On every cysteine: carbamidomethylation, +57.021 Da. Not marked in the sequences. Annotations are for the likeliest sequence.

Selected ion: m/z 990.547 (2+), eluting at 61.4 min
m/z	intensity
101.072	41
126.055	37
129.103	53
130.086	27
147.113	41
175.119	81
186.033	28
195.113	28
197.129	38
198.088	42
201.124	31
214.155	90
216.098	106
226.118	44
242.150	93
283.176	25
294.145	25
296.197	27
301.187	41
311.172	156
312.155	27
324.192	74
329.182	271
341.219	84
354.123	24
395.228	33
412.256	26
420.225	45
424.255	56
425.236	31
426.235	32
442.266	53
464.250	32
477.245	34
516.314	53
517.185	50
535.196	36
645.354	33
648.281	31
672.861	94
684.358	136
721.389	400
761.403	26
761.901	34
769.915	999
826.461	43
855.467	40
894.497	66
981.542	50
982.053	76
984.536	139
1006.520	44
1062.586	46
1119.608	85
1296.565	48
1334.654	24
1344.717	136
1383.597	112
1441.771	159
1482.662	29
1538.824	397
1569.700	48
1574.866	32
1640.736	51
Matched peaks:
- a1, 101.07
- y1, 175.12
- internal-PP, 195.11
- b2-H2O, 198.09
- internal-SI, 201.12
- b2, 216.10
- internal-PQ, 226.12
- a3, 301.19
- b3-H2O, 311.17
- b3-NH3, 312.16
- b3, 329.18
- internal-PPPQ, 420.23
- b4-H2O, 424.26
- b4-NH3, 425.24
- b4, 442.27
- internal-PPPQG, 477.25
- y12(2+), 672.86
- y5, 684.36
- y13(2+), 721.39
- y14-NH3(2+), 761.40
- y14-NH3(2+)+i, 761.90
- y14(2+), 769.92
- y15(2+), 826.46
- y7, 894.50
- precursor-H2O(2+), 981.54
- y9, 1062.59
- y10, 1119.61
- y12, 1344.72
- y13, 1441.77
- y14, 1538.82
Best match: QSILPPPQGPAPIPFQHR
Match confidence: 0.99
Alternatives: none in contention
Molecular formula: C92H142N26O23
Bond coverage: 10 of 17
Protein: Epidermal growth factor receptor kinase substrate 8-like protein 2 (EPS8L2, Q9H6S3)
Location: 196-213
Measured neutral mass: 1979.079 Da

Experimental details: The sample was prepared from Homo sapiens. Protease: trypsin. How were the ions fragmented? By HCD.